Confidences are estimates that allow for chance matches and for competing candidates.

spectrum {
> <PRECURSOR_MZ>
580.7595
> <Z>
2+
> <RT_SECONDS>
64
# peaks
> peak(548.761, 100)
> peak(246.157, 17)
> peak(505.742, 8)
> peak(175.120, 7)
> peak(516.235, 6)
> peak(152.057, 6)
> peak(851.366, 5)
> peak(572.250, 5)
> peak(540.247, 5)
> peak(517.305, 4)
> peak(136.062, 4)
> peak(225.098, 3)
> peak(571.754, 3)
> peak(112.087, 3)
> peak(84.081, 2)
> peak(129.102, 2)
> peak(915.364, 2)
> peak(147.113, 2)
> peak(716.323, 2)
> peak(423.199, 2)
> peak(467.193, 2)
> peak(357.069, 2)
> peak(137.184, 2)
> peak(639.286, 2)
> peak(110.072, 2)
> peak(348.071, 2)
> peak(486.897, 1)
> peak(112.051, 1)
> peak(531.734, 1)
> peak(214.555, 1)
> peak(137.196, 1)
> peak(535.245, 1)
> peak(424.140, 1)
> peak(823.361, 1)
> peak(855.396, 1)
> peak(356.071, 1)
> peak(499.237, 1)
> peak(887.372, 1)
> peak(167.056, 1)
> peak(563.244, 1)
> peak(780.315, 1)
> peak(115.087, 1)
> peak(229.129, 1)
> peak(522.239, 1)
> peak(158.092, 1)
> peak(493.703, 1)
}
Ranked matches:
* SHREEM[+15.9949]EAR (confidence 0.99)
Modifications: oxidation on M6; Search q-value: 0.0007; Neutral mass: 1159.504 Da; Residues whose order the peaks leave open: S1-H2, M6-E7
Fragment annotation: immonium H 110.072 | immonium R-NH3 112.087 | y1-NH3 158.092 | y1 175.120 | b2 225.098 | y2-NH3 229.129 | y2 246.157 | b8²⁺ 493.703 | y4 522.239 | precursor-CH4SO²⁺ 548.761 | precursor-H2O²⁺ 571.754 | precursor-NH3²⁺ 572.250 | b5 639.286 | y6-CH4SO 716.323 | y6 780.315 | b7-CH4SO 851.366 | a7 887.372 | b7 915.364

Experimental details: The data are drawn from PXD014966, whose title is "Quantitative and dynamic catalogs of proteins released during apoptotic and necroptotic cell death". The sample was sourced from Homo sapiens. Sample details: treatment: vehicle (DMSO); time: 7 h; method: label-free. Enzyme: trypsin. Fragmentation type: HCD.